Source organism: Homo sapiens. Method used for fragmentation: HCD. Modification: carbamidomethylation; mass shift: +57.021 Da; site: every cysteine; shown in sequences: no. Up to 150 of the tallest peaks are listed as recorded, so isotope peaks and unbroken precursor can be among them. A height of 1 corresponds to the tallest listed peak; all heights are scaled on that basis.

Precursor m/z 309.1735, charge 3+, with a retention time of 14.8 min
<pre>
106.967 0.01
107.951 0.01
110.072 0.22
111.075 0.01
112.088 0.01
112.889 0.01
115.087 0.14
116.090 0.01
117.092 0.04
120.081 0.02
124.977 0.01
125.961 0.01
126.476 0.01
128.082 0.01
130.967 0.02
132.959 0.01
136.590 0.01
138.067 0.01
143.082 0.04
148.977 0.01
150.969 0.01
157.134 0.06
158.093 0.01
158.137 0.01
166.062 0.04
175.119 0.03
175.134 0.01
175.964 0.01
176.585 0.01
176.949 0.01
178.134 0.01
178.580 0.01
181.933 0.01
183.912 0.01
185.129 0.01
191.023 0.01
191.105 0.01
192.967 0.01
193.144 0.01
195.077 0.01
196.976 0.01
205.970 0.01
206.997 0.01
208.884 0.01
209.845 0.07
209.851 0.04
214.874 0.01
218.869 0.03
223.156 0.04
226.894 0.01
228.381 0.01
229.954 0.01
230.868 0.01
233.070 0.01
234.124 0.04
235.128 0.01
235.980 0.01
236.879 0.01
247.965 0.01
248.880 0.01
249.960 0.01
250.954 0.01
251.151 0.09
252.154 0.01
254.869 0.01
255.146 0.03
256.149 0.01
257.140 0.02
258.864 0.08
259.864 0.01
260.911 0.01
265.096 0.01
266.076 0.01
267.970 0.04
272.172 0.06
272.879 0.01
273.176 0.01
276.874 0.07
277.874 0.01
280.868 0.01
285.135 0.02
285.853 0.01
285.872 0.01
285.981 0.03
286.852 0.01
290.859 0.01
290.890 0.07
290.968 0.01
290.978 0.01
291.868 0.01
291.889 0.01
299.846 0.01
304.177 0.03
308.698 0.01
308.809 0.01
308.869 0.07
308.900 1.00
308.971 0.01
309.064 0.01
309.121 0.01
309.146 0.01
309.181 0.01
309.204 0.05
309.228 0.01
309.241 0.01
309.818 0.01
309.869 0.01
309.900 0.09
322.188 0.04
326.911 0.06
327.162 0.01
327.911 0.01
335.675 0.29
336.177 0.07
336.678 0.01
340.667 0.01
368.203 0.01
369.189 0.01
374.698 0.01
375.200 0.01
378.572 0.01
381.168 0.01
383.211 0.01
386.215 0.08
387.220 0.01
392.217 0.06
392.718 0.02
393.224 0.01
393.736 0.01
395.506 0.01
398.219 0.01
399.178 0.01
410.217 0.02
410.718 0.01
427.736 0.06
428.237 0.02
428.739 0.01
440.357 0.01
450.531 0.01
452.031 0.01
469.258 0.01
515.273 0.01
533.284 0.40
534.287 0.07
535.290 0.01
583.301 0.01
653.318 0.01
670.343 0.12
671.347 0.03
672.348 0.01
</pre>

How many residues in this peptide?
It contains 8 residues.

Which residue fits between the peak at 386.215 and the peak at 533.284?
The difference is 147.069, which corresponds to phenylalanine (F), residue mass 147.068.

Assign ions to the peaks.
175.119: y1, 272.172: y2, 136.590: y2(2+), 386.215: y3, 533.284: y4, 670.343: y5, 335.675: y5(2+), 392.217: y6(2+), 427.736: y7(2+), 143.082: b2, 158.093: y1-NH3, 255.146: y2-NH3, 368.203: y3-H2O, 369.189: y3-NH3, 515.273: y4-H2O, 653.318: y5-NH3, 327.162: y5-NH3(2+), 115.087: a2, 157.134: int. AL-CO, 185.129: int. AL, 223.156: int. LH-CO, 251.151: int. LH, 257.140: int. HF-CO, 285.135: int. HF, 322.188: int. ALH, 398.219: int. LHF, 399.178: int. HFN, 469.258: int. ALHF, 110.072: imm H, 112.088: imm R-NH3, 120.081: imm F, 111.075: imm H M+1, 116.090: a2 M+1, 158.137: int. AL-CO M+1, 252.154: int. LH M+1, 256.149: y2-NH3 M+1, 273.176: y2 M+1, 336.177: y5(2+) M+1, 336.678: y5(2+) M+2, 387.220: y3 M+1, 392.718: y6(2+) M+1, 428.237: y7(2+) M+1, 428.739: y7(2+) M+2, 534.287: y4 M+1, 535.290: y4 M+2, 671.347: y5 M+1, 672.348: y5 M+2

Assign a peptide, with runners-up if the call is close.
1. AALHFNPR (0.99)

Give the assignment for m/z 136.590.
m/z 136.590 is y2(2+): the last 2 residues (PR), charge 2+.

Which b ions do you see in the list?
b2.